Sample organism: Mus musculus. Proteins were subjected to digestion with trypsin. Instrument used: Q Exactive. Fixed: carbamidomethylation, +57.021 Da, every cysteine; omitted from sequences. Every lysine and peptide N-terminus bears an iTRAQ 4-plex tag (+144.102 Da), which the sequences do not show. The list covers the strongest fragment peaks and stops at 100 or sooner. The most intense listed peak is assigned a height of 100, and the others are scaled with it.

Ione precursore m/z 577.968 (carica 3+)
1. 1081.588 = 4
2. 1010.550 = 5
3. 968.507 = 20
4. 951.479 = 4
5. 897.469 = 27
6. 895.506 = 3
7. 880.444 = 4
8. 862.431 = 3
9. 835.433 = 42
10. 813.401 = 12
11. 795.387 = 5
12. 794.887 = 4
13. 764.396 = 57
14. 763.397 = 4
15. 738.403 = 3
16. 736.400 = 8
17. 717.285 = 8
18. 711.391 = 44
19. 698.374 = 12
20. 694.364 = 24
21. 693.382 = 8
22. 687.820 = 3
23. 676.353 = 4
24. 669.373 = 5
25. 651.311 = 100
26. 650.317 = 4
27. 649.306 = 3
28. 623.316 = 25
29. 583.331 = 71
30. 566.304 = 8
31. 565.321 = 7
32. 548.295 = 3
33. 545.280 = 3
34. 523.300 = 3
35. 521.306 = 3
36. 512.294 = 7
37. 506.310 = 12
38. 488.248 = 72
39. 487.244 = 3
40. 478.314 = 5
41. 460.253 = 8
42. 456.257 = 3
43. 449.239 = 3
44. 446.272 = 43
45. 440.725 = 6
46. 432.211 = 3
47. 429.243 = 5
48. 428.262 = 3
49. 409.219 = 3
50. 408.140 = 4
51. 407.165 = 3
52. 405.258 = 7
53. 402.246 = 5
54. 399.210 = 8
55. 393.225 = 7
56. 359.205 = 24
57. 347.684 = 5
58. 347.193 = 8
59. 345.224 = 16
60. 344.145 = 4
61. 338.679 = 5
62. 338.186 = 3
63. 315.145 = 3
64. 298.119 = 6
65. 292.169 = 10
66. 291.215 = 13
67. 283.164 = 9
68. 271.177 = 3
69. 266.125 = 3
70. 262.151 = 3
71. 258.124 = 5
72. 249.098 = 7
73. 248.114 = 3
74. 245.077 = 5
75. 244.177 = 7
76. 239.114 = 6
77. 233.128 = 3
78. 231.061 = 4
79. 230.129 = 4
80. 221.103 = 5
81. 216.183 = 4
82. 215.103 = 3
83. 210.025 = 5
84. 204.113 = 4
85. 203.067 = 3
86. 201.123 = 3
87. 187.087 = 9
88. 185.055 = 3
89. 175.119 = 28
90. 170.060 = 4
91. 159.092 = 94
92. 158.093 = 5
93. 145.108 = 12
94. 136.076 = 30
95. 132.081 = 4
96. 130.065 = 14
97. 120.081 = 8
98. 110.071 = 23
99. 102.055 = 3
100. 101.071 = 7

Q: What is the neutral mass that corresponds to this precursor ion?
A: M = (m/z − 1.00728) × 3 = 1730.882 Da.

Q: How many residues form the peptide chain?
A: A total of 13 residues.

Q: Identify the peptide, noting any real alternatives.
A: VDEYLAWQHTGLR
ID confidence: high

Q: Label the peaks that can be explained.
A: 101.071 imm Q | 102.055 imm E | 110.071 imm H | 136.076 imm Y | 145.108 whole tag | 158.093 y1-NH3 | 159.092 imm W | 175.119 y1 | 216.183 a1 | 221.103 internal HT-H2O | 230.129 internal AW-CO | 239.114 internal HT | 244.177 b1 | 245.077 internal DE | 258.124 internal AW | 266.125 internal QH | 271.177 y2-NH3 | 283.164 y5-H2O 2+ | 292.169 y5 2+ | 315.145 internal WQ | 345.224 y3 | 347.193 y6-H2O 2+ | 347.684 y6-NH3 2+ | 359.205 b2 | 408.140 internal DEY | 409.219 internal HTGL | 428.262 y4-H2O | 429.243 y4-NH3 | 440.725 y7-NH3 2+ | 446.272 y4 | 449.239 y7 2+ | 460.253 a3 | 488.248 b3 | 565.321 y5-H2O | 566.304 y5-NH3 | 583.331 y5 | 623.316 a4 | 651.311 b4 | 693.382 y6-H2O | 694.364 y6-NH3 | 711.391 y6 | 736.400 a5 | 764.396 b5 | 835.433 b6 | 880.444 y7-NH3 | 897.469 y7 | 951.479 y8-NH3 | 968.507 y8 | 1081.588 y9

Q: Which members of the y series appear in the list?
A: y1, y3, y4, y5, y6, y7, y8 and y9.

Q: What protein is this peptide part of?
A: Glutathione S-transferase theta-1 (Gstt1, Q64471), residues 95 to 107.

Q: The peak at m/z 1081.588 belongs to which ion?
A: m/z 1081.588 corresponds to y9, i.e. the last 9 residues (LAWQHTGLR), charge 1+.